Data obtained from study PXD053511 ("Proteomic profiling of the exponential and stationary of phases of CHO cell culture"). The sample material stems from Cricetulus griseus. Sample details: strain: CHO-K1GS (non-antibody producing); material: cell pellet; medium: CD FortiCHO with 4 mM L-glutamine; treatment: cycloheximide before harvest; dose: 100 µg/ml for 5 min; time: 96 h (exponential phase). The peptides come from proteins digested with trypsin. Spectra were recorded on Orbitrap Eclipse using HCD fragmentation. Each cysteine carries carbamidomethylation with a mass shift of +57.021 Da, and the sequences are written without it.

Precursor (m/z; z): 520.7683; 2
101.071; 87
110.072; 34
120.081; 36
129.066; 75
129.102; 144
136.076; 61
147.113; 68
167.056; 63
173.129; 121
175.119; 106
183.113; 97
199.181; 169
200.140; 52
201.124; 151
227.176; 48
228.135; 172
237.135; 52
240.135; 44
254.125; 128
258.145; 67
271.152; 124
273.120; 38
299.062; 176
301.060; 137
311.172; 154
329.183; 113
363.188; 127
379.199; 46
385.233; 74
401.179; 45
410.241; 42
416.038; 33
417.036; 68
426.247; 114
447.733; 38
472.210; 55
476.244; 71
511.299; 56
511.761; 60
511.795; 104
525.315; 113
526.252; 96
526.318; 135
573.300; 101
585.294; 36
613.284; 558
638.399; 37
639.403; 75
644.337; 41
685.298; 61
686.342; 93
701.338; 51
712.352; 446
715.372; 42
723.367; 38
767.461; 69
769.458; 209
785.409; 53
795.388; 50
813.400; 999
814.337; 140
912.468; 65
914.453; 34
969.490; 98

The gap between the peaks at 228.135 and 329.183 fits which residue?
A residue mass of 101.048, that of threonine (T), matches the observed gap of 101.048.

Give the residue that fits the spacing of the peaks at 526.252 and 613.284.
The observed gap, 87.032, agrees with the residue mass of serine (S), 87.032.

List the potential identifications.
1) AGVTVSYSEK, probability 99%

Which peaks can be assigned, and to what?
101.07: a2+, 129.07: b2+, 129.10: y1-H2O+, 136.08: imm Y, 147.11: y1+, 173.13: int VT-CO, 183.11: int VT-H2O, 200.14: a3+, 201.12: int VT, 228.14: b3+, 258.15: y2-H2O+, 311.17: b4-H2O+, 329.18: b4+, 363.19: y3+, 410.24: b5-H2O+, 447.73: y8-H2O++, 476.24: y9-H2O++, 511.76: prec-H2O++, 526.25: y4+, 613.28: y5+, 712.35: y6+, 795.39: y7-H2O+, 813.40: y7+, 912.47: y8+, 969.49: y9+
Apparently also in the isolation window: VHIQGSQAESQEVTICHR, charge 4, m/z 520.51; its peaks: 175.12: y1+, 237.14: b2+, 472.21: y3+, 585.29: y4+, 686.34: y5+, 785.41: y6+, 914.45: y7+